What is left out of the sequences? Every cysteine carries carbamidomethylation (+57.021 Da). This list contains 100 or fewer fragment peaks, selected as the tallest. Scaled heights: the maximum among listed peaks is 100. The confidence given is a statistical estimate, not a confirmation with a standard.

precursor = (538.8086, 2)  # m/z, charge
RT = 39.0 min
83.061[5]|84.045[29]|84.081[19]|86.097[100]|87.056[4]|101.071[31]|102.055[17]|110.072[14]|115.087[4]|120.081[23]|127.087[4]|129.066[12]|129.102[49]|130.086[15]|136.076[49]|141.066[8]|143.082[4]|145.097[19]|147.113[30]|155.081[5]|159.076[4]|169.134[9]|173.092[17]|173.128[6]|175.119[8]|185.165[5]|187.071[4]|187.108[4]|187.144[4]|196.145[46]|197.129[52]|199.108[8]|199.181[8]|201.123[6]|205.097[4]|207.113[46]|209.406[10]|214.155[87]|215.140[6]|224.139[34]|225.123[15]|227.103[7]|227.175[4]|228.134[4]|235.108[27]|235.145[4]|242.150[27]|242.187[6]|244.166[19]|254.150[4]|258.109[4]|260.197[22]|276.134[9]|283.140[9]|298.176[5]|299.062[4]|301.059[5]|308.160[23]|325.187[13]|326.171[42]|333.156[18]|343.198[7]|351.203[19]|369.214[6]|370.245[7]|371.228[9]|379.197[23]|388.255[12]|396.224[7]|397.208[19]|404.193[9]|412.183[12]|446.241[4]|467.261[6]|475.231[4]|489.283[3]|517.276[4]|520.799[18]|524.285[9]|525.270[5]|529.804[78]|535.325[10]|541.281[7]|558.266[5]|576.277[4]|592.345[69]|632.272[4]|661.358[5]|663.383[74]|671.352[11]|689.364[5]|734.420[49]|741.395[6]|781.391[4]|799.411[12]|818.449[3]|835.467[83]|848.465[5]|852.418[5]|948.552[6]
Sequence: QLTAAGFQLK
Assignment confidence: very high
Mods: none
Monoisotopic mass: 1075.6026 Da
Mass error: +0.0 ppm
Matched intensity: 70%
Bonds covered: 9 of 9
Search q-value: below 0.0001
Precursor neutral mass: 1075.603 Da
Peak assignments:
Imm-L/I: 86.097
a2: 214.155
y8: 835.467
parent-H2O 2+: 529.804
y6: 663.383
y5: 592.345
int(LT-H2O): 197.129
y1-H2O: 129.102
y7: 734.420
b3-NH3: 326.171
b2-H2O: 224.139
a1: 101.071
y1: 147.113
Imm-Q-NH3: 84.045
b2: 242.150
Imm-F: 120.081
y2: 260.197
Imm-K-NH3: 84.081
int(TA-CO): 145.097
b4-NH3: 397.208
int(GFQ): 333.156
int(TA): 173.092
y1-NH3: 130.086
b2-NH3: 225.123
b3-H2O: 325.187
y3: 388.255
int(AG): 129.066
b8-H2O: 799.411
b7-H2O: 671.352
y4: 535.325
y3-NH3: 371.228
b6-H2O: 524.285
int(FQ): 276.134
int(AGFQ): 404.193
b3: 343.198
b4-H2O: 396.224
y3-H2O: 370.245
int(LT): 215.140
y9: 948.552
y2-H2O: 242.187
b5-H2O: 467.261
b7: 689.364
b6-NH3: 525.270
int(TA-H2O): 155.081
int(GF): 205.097
int(AA-CO): 115.087
int(AA): 143.082
int(GFQL): 446.241
int(LT-CO): 187.144
y8-NH3: 818.449

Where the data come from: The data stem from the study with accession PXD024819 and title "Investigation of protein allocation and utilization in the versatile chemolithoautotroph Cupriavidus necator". Derived from Cupriavidus necator H16. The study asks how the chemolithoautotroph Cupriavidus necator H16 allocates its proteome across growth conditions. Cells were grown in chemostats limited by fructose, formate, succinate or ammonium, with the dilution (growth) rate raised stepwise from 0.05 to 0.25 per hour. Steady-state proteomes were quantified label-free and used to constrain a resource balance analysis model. Conditions of this sample: strain: H16 (DSM 428); genome: GCA_000009285.2; material: whole cells; setting: chemostat steady state; medium: minimal medium, ammonium limitation (fructose carbon source); dilution rate: 0.20 per hour. Protein cleavage by trypsin. Fragmentation was carried out by HCD, with Q Exactive HF as the instrument.